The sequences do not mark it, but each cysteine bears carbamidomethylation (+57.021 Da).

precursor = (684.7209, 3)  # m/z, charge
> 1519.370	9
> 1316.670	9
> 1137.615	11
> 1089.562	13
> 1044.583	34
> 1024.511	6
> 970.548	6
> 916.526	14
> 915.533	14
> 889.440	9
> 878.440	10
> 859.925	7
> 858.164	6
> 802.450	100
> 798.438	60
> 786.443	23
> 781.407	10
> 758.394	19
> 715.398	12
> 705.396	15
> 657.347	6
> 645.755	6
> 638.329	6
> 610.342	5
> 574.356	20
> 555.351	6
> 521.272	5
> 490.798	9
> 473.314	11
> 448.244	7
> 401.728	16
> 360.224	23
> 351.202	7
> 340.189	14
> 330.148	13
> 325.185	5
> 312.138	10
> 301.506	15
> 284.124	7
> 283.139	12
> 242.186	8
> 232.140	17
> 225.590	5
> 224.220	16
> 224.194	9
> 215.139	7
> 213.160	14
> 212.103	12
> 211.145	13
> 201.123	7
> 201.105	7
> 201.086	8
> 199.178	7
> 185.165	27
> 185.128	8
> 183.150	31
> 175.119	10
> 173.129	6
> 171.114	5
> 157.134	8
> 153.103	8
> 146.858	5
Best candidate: LKELAENPIELPMTIGGVK (99%)
Mods: none
Calculated mass: 2051.1337 Da
Mass error: +3.5 ppm
Backbone bonds with an ion: 10 of 18
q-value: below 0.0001
Assigned peaks: 157.13 = int(LA-CO), 171.11 = int(IG), 183.15 = int(PI-CO), 185.13 = int(LA), 201.09 = int(AE), 211.15 = int(PI), 212.10 = int(NP), 215.14 = int(TI), 242.19 = b2, 312.14 = int(PMT-H2O), 325.19 = int(NPI), 330.15 = int(PMT), 340.19 = int(PIE), 360.22 = y4, 401.73 = y8^2+, 448.24 = b8^2+, 555.35 = b5, 574.36 = y6, 705.40 = y7, 781.41 = b7-NH3, 798.44 = b7, 802.45 = y8, 915.53 = y9, 1044.58 = y10, 1137.62 = b10

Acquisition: The sample analysed here came from Streptomyces peucetius subsp. caesius. Proteins were subjected to digestion with trypsin. Instrument: Q Exactive HF, HCD.